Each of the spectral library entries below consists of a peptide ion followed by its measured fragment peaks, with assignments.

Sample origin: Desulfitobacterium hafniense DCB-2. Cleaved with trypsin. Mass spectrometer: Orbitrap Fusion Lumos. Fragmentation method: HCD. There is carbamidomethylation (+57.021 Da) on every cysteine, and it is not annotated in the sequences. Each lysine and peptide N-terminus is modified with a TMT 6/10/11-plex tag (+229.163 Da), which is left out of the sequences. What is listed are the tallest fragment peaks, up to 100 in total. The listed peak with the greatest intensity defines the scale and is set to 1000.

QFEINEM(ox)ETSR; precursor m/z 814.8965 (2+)
102.06   54 (Imm-E)
110.07   32
115.09   36
116.07   48
120.08   40 (Imm-F)
158.09   133 (y1-17)
167.08   31
171.08   64
173.15   77
175.12   341 (y1)
176.16   69
178.25   241
185.09   43
186.15   75
188.16   47
189.09   36
213.09   48
228.14   53
230.17   631 (whole tag)
230.18   45
244.09   90
245.13   147 (y2-17)
247.20   91
262.15   137 (y2)
277.12   76
301.21   34
311.14   32 (y5-18^2)
317.67   34
327.13   51
330.24   285 (a1)
339.17   31 (EIN-18 internal)
346.17   77 (y3-17)
357.18   36 (EIN internal)
358.23   458 (b1)
363.20   220 (y3)
371.17   42
376.28   29
417.21   55
423.19   31
474.23   71 (y4-18)
477.30   119 (a2)
489.25   37
492.24   134 (y4)
505.30   220 (b2)
518.22   30
547.25   31
559.29   54
575.28   194 (y5-64)
606.35   133 (a3)
630.33   32
634.34   714 (b3)
637.36   30
701.37   97
703.87   33
704.32   72 (y6-64)
719.43   51 (a4)
739.88   454
747.43   359 (b4)
760.88   56
772.40   54
773.89   36
774.38   72
782.90   1000 (prec-64^2)
801.34   55
807.38   60
818.37   117 (y7-64)
833.47   82 (a5)
843.44   42
861.47   341 (b5)
862.46   29
904.51   29
931.45   184 (y8-64)
962.52   176 (a6)
990.51   332 (b6)
1042.48   33
1047.54   36
1060.49   120 (y9-64)
1073.55   84 (b7-64)
1121.52   61
1202.59   61 (b8-64)
1207.56   382 (y10-64)
1303.63   33
1317.62   38
1318.60   40
1320.62   48
1321.62   73
1323.63   42
1324.63   70
1335.62   135
1362.63   32
1365.64   41
1374.63   30
1375.61   29
1389.64   61
1390.64   76
1392.64   112
1406.66   297
1407.66   381
1409.67   327
1410.67   350
Estimated confidence: 99%

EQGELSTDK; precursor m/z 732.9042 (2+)
110.07   25
117.96   13
136.32   14
136.39   15
141.10   18
145.52   17
145.63   16
146.71   14
155.80   18
156.91   14
173.15   83
175.12   50
175.16   20
176.16   51
176.17   22
178.25   73
178.26   149
186.09   17 (QG internal)
186.15   62
188.16   67
188.17   31
191.87   15
197.96   18
201.12   17 (LS internal)
203.55   17
218.15   28
229.17   25
230.17   1000 (whole tag)
248.01   18
248.18   33
250.80   20
272.17   38
273.21   32
297.09   18
297.12   30 (QGE-18 internal)
299.19   19
313.21   32
315.13   51 (QGE internal)
317.20   21
331.22   178 (a1)
336.70   16
337.27   19
350.83   18
359.21   354 (b1)
359.25   24 (y1-17)
376.24   34
376.28   726 (y1)
459.28   81 (a2)
487.27   233 (b2)
491.30   133 (y2)
503.21   20
531.24   19
531.30   23
544.29   117 (b3)
555.34   18
562.30   23
575.16   20
592.35   148 (y3)
645.34   209 (a4)
661.38   22 (y4-18)
671.63   19
673.34   518 (b4)
679.38   288 (y4)
700.89   66
710.89   34
723.90   108 (prec-18^2)
724.39   60 (prec-17^2)
758.43   89 (a5)
775.08   20
786.42   233 (b5)
792.47   192 (y5)
823.42   19
843.44   19
845.46   30 (a6)
855.44   45 (b6-18)
872.05   19
873.45   163 (b6)
876.73   21
903.50   32 (y6-18)
921.51   30 (y6)
946.51   25 (a7)
956.49   41 (b7-18)
974.50   44 (b7)
978.53   208 (y7)
991.53   19
1088.57   47 (y8-18)
1089.53   437 (b8)
1106.59   152 (y8)
1107.54   142
1217.62   44
1235.63   97
1243.65   26
1266.66   27
1288.67   28
1289.65   85
1291.66   68
1292.66   127
1306.67   301
1309.68   447
1310.68   459
Estimated confidence: 99%

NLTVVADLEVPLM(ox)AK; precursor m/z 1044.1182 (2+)
173.15   36
175.16   27
176.16   47
178.25   33
178.26   28
183.15   42 (PL-28 internal)
188.16   66
201.12   53 (TV internal)
202.18   25
211.14   34 (PL internal)
218.15   27
229.12   26 (DL internal)
230.17   701 (whole tag)
230.18   24
243.14   32 (LE internal)
247.20   30
260.21   32
273.21   61
286.14   40 (VAD internal)
288.24   21
294.18   49
296.20   31
300.16   27 (ADL internal)
300.19   25 (TVV internal)
316.22   151 (a1)
337.22   22
344.21   666 (b1)
345.20   24
358.16   36 (DLE internal)
358.18   39 (PLM(ox) internal)
365.22   26
376.28   335 (y1)
401.31   33
411.19   27
429.20   30 (ADLE internal)
429.30   275 (a2)
445.30   33
447.31   276 (y2)
457.30   428 (b2)
503.33   25
514.32   160
514.35   33
528.27   70
530.35   403 (a3)
540.34   170 (b3-18)
558.35   856 (b3)
581.33   30
582.36   29
594.35   45 (y3)
613.39   56
629.42   132 (a4)
639.41   198 (b4-18)
643.44   42 (y4-64)
656.43   23
657.42   610 (b4)
670.41   31
711.38   21
723.48   24
728.49   76 (a5)
740.49   1000 (y5-64)
756.48   445 (b5)
789.47   37
804.49   149 (y5)
827.52   183 (b6)
839.56   170 (y6-64)
870.56   28
904.56   23
925.52   44 (b7-17)
941.55   24
942.55   570 (b7)
968.60   58 (y7-64)
969.60   66 (y7-64 isotope)
977.58   37
1004.61   24
1012.62   267
1027.64   34 (a8)
1055.63   171 (b8)
1056.64   174 (b8 isotope)
1081.68   97 (y8-64)
1082.69   97 (y8-64 isotope)
1140.66   24
1156.68   43 (a9)
1157.68   51 (a9 isotope)
1167.66   60
1184.68   382 (b9)
1185.68   416 (b9 isotope)
1196.72   54 (y9-64)
1197.71   64 (y9-64 isotope)
1256.75   31
1266.73   27 (b10-17)
1267.74   49 (y10-64)
1268.75   111
1283.74   98 (b10)
1284.75   177
1366.82   39 (y11-64)
1367.82   60 (y11-64 isotope)
1466.89   32
1810.64   22
1866.11   22
1978.62   22
Estimated confidence: 99%

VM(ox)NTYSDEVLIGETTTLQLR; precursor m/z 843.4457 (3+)
102.06   85 (Imm-E)
110.07   37
116.07   34
136.08   289 (Imm-Y)
158.09   73 (y1-17)
175.07   34 (SD-28 internal)
175.12   347 (y1)
178.25   195
185.06   46 (SD-18 internal)
185.09   50
187.07   45 (GE internal)
187.14   41
197.13   34
199.18   83
203.07   116 (SD internal)
230.17   239 (whole tag)
237.12   33
242.15   62 (LQ internal)
245.08   159 (DE internal)
270.11   43 (GET-18 internal)
271.18   55 (y2-17)
286.14   37
288.12   40 (GET internal)
288.20   99 (y2)
300.16   41 (IGE internal)
301.24   132 (a1)
323.18   53
323.68   36
329.24   115 (b1)
332.11   151 (SDE internal)
332.19   51
337.18   159
343.20   33 (TLQ internal)
346.19   169
357.18   32
376.28   81
381.23   51
382.21   39
399.24   55 (y3-17)
404.72   50
412.28   38 (b2-64)
416.26   94 (y3)
418.71   105
427.72   66
471.23   41
472.20   36
476.28   92 (b2)
519.74   53
526.32   41 (b3-64)
527.31   41
529.35   103 (y4)
561.27   34
573.34   37
584.26   38
590.32   111 (b3)
593.27   54
595.83   89
599.37   39
609.83   121
627.37   97 (b4-64)
630.40   148 (y5)
645.37   36
647.34   41
659.37   37
663.37   52 (a4)
673.36   99 (b4-18)
691.37   439 (b4)
731.44   167 (y6)
762.44   39
788.46   36
790.43   78 (b5-64)
814.48   47 (y7-18)
815.46   65 (y7-17)
826.43   45 (a5)
832.49   264 (y7)
836.42   37 (b5-18)
854.43   353 (b5)
877.46   54 (b6-64)
941.46   150 (b6)
956.52   50
961.53   189 (y8)
964.50   36
974.53   61
992.49   323 (b7-64)
1000.54   94 (y9-18)
1018.56   1000 (y9)
1056.49   521 (b7)
1093.54   97
1113.63   40 (y10-18)
1121.53   378 (b8-64)
1131.64   424 (y10)
1157.54   83 (a8)
1185.53   821 (b8)
1192.61   42
1211.67   140
1220.60   166 (b9-64)
1244.72   165 (y11)
1284.60   221 (b9)
1333.69   46 (b10-64)
1397.69   58 (b10)
Estimated confidence: 99%

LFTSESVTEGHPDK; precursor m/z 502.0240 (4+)
102.06   71 (Imm-E)
110.07   188 (Imm-H)
120.08   91 (Imm-F)
122.07   15
150.07   24
153.07   22
159.11   106 (SV-28 internal)
164.12   14
166.10   15
167.09   119 (GH-28 internal)
171.08   25 (TS-18 internal)
173.15   12
176.16   11
178.06   26
181.06   15
187.11   24 (SV internal)
189.09   32 (TS internal)
194.09   20
195.09   101 (GH internal)
199.07   61 (SE-18 internal)
203.10   20 (TE-28 internal)
213.09   11 (PD internal)
217.08   42 (SE internal)
230.17   216 (whole tag)
231.10   25 (TE internal)
270.15   17 (SVT-18 internal)
273.19   14
278.13   18
279.11   12
286.11   28
287.19   24
288.12   19 (TEG internal)
288.16   12 (SVT internal)
294.68   50 (y3^2)
296.14   13
301.25   21
306.12   18 (EGH-18 internal)
315.26   85 (a1)
321.70   24
324.13   39 (EGH internal)
329.24   27
330.24   41
343.26   294 (b1)
354.21   24 (y4-18^2)
363.21   66 (y4^2)
373.29   16
376.28   286 (y1)
386.22   11
391.72   49 (y5^2)
397.19   123
400.28   67
401.28   247
425.18   84 (TEGH internal)
430.23   17
447.24   21 (y6-18^2)
456.25   40 (y6^2)
457.30   14
458.30   100
458.34   22
462.33   47 (a2)
474.28   13 (y2-17)
474.34   130
484.32   29
490.33   268 (b2)
491.31   92 (y2)
496.25   30
497.77   12 (prec-17^4)
506.77   185 (y7^2)
524.25   18
547.35   43
556.31   39 (y8^2)
563.38   38 (a3)
565.28   11
573.36   137 (b3-18)
583.29   43
587.36   31
588.36   1000 (y3)
590.82   13 (y9-18^2)
591.37   190 (b3)
593.27   12
599.82   74 (y9^2)
611.28   24
616.37   17
634.38   14
642.39   24
650.41   38 (a4)
655.34   12 (y10-18^2)
660.40   162 (b4-18)
664.34   12 (y10^2)
678.41   136 (b4)
725.42   17 (y4)
779.46   42 (a5)
782.44   44 (y5)
789.44   22 (b5-18)
807.45   106 (b5)
866.49   16 (a6)
876.47   87 (b6-18)
894.48   58 (b6)
911.48   13 (y6)
1012.53   16 (y7)
Estimated confidence: 99%